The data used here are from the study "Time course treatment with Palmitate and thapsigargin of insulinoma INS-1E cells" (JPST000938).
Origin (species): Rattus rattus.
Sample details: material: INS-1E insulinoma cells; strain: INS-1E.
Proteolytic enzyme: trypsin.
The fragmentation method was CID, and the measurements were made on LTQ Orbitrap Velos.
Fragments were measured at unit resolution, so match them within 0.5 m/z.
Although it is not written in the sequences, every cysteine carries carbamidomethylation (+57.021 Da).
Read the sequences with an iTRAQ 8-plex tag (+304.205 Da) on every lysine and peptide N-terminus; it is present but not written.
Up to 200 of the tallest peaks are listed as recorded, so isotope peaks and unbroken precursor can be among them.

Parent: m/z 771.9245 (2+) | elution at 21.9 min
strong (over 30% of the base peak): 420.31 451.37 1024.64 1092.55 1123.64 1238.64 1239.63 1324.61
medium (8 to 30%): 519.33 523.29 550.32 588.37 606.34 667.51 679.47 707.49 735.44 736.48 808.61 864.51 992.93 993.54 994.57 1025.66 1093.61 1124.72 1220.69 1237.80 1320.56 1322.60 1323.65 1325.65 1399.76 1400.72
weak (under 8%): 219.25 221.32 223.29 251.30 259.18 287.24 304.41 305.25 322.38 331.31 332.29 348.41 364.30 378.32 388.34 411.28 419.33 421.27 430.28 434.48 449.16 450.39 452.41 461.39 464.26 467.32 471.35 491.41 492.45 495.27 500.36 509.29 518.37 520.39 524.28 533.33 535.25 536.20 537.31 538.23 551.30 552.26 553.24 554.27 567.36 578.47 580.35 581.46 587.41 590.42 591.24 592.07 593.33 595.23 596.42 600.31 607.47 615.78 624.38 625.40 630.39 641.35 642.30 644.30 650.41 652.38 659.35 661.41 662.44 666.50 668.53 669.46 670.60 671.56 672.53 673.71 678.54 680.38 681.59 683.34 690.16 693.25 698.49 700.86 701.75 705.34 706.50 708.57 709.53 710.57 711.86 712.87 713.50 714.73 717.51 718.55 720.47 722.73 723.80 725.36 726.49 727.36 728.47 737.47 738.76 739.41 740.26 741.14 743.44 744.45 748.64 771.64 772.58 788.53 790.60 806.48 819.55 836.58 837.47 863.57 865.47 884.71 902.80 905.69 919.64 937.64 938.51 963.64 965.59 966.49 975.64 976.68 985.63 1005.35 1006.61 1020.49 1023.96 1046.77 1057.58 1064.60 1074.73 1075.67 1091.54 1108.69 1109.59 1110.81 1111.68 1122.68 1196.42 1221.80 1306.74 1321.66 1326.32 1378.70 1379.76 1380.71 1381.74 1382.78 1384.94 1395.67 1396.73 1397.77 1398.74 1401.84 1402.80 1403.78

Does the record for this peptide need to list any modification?
No reportable modification.

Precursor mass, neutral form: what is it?
Neutral mass = 2 × (m/z − 1.00728) = 1541.834 Da.

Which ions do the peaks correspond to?
451.37  y1 +K
550.32  y2 +V
679.47  y3 +E
808.61  y4 +E
937.64  y5 +E
1024.64  y6 +S
1123.64  y7 +V
420.31  b1 +D
519.33  b2 +V
606.34  b3 +S
735.44  b4 +E
864.51  b5 +E
993.54  b6 +E
1092.55  b7 +V
1006.61  y6-18
588.37  b3-18
717.51  b4-18
491.41  a2
707.49  a4
421.27  b1 13C
452.41  y1 13C
520.39  b2 13C
551.30  y2 13C
607.47  b3 13C
680.38  y3 13C
736.48  b4 13C
865.47  b5 13C
994.57  b6 13C
1025.66  y6 13C
1093.61  b7 13C
1124.72  y7 13C

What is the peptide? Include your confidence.
* DVSEEEVK - 99%

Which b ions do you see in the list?
b1, b2, b3, b4, b5, b6 and b7.

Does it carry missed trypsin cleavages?
Missed sites: 0.

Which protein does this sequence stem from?
Peroxisomal ATPase PEX1 (Pex1, D3ZZB2, Rattus norvegicus), residues 455 to 462.

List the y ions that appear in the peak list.
y1, y2, y3, y4, y5, y6 and y7.